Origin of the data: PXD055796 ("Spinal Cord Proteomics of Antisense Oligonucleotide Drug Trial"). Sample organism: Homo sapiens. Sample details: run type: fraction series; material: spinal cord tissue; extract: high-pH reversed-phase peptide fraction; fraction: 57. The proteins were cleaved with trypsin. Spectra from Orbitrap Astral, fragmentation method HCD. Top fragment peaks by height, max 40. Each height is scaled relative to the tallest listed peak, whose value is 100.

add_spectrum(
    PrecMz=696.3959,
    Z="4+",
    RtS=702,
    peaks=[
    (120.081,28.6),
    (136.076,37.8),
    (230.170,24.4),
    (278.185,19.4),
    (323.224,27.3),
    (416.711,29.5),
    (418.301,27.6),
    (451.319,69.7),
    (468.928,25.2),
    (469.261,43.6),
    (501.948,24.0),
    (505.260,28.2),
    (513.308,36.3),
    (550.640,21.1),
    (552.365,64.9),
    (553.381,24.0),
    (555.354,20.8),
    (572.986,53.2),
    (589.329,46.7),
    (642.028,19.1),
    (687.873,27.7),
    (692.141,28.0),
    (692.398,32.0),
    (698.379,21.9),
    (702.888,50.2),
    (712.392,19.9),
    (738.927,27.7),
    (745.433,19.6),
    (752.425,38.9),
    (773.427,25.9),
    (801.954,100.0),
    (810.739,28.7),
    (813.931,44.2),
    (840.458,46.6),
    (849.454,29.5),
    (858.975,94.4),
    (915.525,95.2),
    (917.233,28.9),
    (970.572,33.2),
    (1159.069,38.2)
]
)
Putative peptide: (+304.21)-IMSHLGPHLNVVNLLGAC(+57.02)TK(+304.21) [0.99]
Modified residues: a TMTpro tag on the N-terminus, carbamidomethylation on C18 and a TMTpro tag on K20
Elemental formula: C111[13C]14H210N30[15N]4O32S2
Mass error: -3.5 ppm
Source protein: Platelet-derived growth factor receptor beta (PDGFRB, P09619)
Protein positions: 654-673
Precursor neutral mass: 2781.554 Da
Order not shown by the fragments: M2-H4, L5-H8, L9-N10, G16-A17
Peak assignments: y1+ 451.319 | y2+ 552.365 | y3+ 712.392 | y5+ 840.458 | b1+ 418.301 | b4+ 773.427 | b8++ 589.329 | b10++ 702.888 | b10+++ 468.928 | b11++ 752.425 | b11+++ 501.948 | b12++ 801.954 | b13++ 858.975 | b13+++ 572.986 | b14++ 915.525 | a4+ 745.433 | precursor-NH3++++ 692.141